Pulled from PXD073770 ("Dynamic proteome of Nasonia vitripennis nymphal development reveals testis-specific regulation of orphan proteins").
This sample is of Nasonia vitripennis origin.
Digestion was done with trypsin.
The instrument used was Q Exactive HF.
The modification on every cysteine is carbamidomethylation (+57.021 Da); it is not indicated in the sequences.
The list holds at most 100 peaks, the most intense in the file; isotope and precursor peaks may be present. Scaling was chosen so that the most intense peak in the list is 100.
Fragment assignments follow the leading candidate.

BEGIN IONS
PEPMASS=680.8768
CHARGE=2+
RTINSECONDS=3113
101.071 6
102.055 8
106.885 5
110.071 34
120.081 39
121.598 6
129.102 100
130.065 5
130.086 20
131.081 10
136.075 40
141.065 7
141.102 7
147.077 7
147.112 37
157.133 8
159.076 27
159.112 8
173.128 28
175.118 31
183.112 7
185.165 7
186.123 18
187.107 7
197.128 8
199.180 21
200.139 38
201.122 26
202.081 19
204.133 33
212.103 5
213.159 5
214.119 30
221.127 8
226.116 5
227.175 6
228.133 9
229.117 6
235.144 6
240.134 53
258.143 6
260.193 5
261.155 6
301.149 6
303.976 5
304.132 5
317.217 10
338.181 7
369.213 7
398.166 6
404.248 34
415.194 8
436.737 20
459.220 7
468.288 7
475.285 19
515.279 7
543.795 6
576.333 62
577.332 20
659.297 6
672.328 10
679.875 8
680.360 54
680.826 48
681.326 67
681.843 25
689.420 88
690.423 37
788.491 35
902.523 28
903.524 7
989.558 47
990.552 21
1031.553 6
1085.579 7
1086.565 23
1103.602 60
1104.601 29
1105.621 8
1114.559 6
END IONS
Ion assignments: 129.102 is y1-H2O, 689.420 is y7, 576.333 is y6, 1103.602 is y11, 240.134 is b3-H2O, 989.558 is y10, 147.112 is y1, 690.423 is y7 M+1, 788.491 is y8, 404.248 is y4, 204.133 is y2, 214.119 is internal VN, 1104.601 is y11 M+1, 173.128 is internal SL-CO, 902.523 is y9, 159.076 is b2, 201.122 is internal SL, 1086.565 is y11-NH3, 577.332 is y6 M+1, 130.086 is y1-NH3, 202.081 is internal NS, 475.285 is y5, 186.123 is y2-H2O, 672.328 is b7, 131.081 is a2, 317.217 is y3, 415.194 is internal VNSN, 459.220 is b5, 187.107 is y2-NH3, 183.112 is internal SL-H2O, 903.524 is y9 M+1, 141.065 is b2-H2O, 185.165 is internal VI-CO, 258.143 is b3, 543.795 is y11-NH3++, 301.149 is internal SVN, 213.159 is internal VI
Proposed sequence: ASVNSNVITASLGK (0.99)
Mods: none; Chemical formula: C57H101N17O21; Calculated monoisotopic mass: 1359.7358 Da; Mass error: +2.4 ppm; Matched intensity: 60%; Bond coverage: 12 of 13; Precursor neutral mass: 1359.739 Da